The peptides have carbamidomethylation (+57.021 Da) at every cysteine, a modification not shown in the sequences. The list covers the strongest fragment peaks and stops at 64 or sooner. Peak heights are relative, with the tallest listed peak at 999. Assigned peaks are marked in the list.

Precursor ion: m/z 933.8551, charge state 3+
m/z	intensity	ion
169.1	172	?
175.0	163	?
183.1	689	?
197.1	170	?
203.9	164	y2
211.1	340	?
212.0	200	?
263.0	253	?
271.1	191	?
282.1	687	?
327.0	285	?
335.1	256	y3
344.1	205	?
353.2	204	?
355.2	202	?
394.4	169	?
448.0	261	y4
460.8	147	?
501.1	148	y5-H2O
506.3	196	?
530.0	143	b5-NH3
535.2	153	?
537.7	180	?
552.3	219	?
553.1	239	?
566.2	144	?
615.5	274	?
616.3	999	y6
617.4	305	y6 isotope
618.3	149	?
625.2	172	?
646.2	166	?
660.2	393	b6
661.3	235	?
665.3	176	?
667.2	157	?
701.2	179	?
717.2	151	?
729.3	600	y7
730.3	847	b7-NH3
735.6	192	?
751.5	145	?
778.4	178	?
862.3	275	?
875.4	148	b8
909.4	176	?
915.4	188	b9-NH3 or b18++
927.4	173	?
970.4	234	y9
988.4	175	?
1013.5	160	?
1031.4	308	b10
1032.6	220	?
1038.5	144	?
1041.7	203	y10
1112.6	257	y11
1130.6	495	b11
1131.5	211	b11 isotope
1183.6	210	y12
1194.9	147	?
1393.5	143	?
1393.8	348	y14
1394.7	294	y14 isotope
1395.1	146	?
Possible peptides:
- AVFDNISQGVVYLPIAAAQILPALMGK (confident)
Modified residues: none | Mass error: +1.1 ppm | Explained intensity: 43% | Backbone bonds with an ion: 14 of 26 | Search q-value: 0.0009

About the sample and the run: The proteins underwent trypsin digestion. Method used for fragmentation: HCD. Fragment m/z values are accurate only to about 0.5.